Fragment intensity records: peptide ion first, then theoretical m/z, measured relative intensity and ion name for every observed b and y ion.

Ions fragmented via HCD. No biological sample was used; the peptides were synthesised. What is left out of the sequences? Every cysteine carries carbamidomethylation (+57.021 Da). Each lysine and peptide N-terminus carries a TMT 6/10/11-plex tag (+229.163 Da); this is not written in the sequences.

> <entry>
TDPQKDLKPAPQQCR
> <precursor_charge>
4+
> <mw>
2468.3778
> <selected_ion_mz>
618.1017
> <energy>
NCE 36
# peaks
175.119 / 0.07 [y1]
331.218 / 0.02 [b1]
446.245 / 0.73 [b2]
538.666 / 0.20 [b8+++]
572.324 / 0.22 [b6++]
594.696 / 0.15 [b10+++]
607.337 / 0.05 [y8++]
628.866 / 0.02 [b7++]
663.879 / 0.27 [y9++]
669.733 / 0.07 [b12+++]
675.387 / 1.00 [y13+++]
688.320 / 0.10 [y5]
712.419 / 0.02 [b13+++]
721.393 / 0.02 [y10++]
765.763 / 0.07 [b14+++]
856.409 / 0.22 [y7]

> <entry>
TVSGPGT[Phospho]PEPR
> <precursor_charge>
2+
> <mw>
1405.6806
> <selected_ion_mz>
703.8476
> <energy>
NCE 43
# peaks
175.119 / 0.31 [y1]
272.172 / 1.00 [y2]
331.218 / 0.24 [b1]
340.144 / 0.02 [y5++]
430.286 / 0.19 [b2]
498.267 / 0.29 [y4]
517.318 / 0.13 [b3]
574.340 / 0.22 [b4]
671.393 / 0.04 [b5]
728.414 / 0.07 [b6]

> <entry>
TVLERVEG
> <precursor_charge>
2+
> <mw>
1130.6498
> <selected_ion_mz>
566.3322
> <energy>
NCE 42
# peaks
205.082 / 0.08 [y2]
304.150 / 0.05 [y3]
331.218 / 0.47 [b1]
414.761 / 0.63 [b5++]
430.286 / 0.98 [b2]
460.251 / 0.51 [y4]
528.816 / 0.22 [b7++]
543.370 / 1.00 [b3]
589.294 / 0.12 [y5]
672.413 / 0.53 [b4]
702.378 / 0.23 [y6]
801.446 / 0.29 [y7]

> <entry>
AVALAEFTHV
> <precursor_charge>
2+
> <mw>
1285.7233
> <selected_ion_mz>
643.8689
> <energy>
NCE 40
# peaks
255.145 / 0.89 [y2]
301.207 / 0.35 [b1]
356.193 / 0.13 [y3]
400.276 / 0.41 [b2]
471.313 / 0.75 [b3]
503.261 / 0.03 [y4]
584.397 / 0.82 [b4]
585.329 / 0.02 [b9++]
632.304 / 0.01 [y5]
655.434 / 0.74 [b5]
784.477 / 1.00 [b6]
931.545 / 0.25 [b7]
1032.593 / 0.09 [b8]

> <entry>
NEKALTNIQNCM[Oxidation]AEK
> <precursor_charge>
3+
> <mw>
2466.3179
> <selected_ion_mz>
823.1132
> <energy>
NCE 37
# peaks
344.213 / 0.05 [b1]
376.276 / 0.29 [y1]
415.760 / 0.06 [b3++]
442.214 / 0.02 [y5++]
451.279 / 0.16 [b4++]
473.256 / 0.08 [b2]
505.318 / 0.19 [y2]
507.821 / 0.21 [b5++]
558.345 / 0.23 [b6++]
576.355 / 0.25 [y3]
615.366 / 1.00 [b7++]
671.908 / 0.29 [b8++]
723.391 / 0.04 [y4]
735.938 / 0.27 [b9++]
792.959 / 0.15 [b10++]
819.413 / 0.17 [y12++]
830.514 / 0.06 [b3]
872.974 / 0.04 [b11++]
883.422 / 0.04 [y5]
901.551 / 0.07 [b4]
997.464 / 0.05 [y6]
1014.635 / 0.06 [b5]
1229.725 / 0.12 [b7]
1342.809 / 0.04 [b8]
1470.868 / 0.02 [b9]
1584.911 / 0.01 [b10]

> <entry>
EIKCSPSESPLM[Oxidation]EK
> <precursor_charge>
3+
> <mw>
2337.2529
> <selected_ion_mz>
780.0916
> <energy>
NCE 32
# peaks
326.681 / 0.02 [y3++]
359.213 / 0.19 [b1]
376.276 / 0.32 [y1]
383.223 / 0.03 [y4++]
415.281 / 0.11 [b3++]
431.749 / 0.19 [y5++]
472.297 / 0.08 [b2]
475.265 / 0.05 [y6++]
495.296 / 0.20 [b4++]
505.318 / 0.26 [y2]
538.812 / 0.56 [b5++]
587.339 / 0.03 [b6++]
630.855 / 0.28 [b7++]
631.829 / 0.04 [y9++]
652.354 / 0.24 [y3]
695.376 / 0.86 [b8++]
738.892 / 1.00 [b9++]
765.438 / 0.07 [y4]
787.418 / 0.08 [b10++]
843.960 / 0.27 [b11++]
862.491 / 0.26 [y5]
917.478 / 0.06 [b12++]
933.989 / 0.03 [y12++]
949.523 / 0.11 [y6]
981.999 / 0.07 [b13++]
989.585 / 0.04 [b4]
990.531 / 0.07 [y13++]
1076.617 / 0.11 [b5]
1078.565 / 0.04 [y7]
1165.597 / 0.03 [y8]
1260.702 / 0.03 [b7]
1262.650 / 0.09 [y9]
1349.682 / 0.02 [y10]
1389.745 / 0.11 [b8]
1476.777 / 0.14 [b9]
1686.914 / 0.02 [b11]
1962.992 / 0.01 [b13]

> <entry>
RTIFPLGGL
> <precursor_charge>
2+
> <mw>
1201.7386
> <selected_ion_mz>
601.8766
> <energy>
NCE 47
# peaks
132.102 / 0.67 [y1]
189.123 / 0.42 [y2]
246.145 / 0.11 [y3]
359.229 / 0.05 [y4]
374.239 / 0.62 [b4++]
386.271 / 0.29 [b1]
422.766 / 1.00 [b5++]
456.282 / 0.16 [y5]
479.308 / 0.13 [b6++]
487.319 / 0.24 [b2]
507.819 / 0.09 [b7++]
536.329 / 0.02 [b8++]
600.403 / 0.32 [b3]
603.350 / 0.02 [y6]
747.471 / 0.41 [b4]
844.524 / 0.04 [b5]
957.608 / 0.02 [b6]
1014.630 / 0.02 [b7]
1071.651 / 0.01 [b8]

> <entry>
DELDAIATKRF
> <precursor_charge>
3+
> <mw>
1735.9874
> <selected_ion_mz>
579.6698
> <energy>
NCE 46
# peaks
322.187 / 0.03 [y2]
345.197 / 0.20 [b1]
474.240 / 0.31 [b2]
482.811 / 0.01 [y6++]
518.329 / 0.09 [y7++]
587.324 / 0.15 [b3]
632.385 / 0.02 [y9++]
696.906 / 0.03 [y10++]
702.351 / 1.00 [b4]
773.388 / 0.36 [b5]
780.493 / 0.02 [y4]
851.530 / 0.05 [y5]
886.472 / 0.08 [b6]
957.509 / 0.03 [b7]
964.614 / 0.02 [y6]
1035.651 / 0.04 [y7]
1150.678 / 0.04 [y8]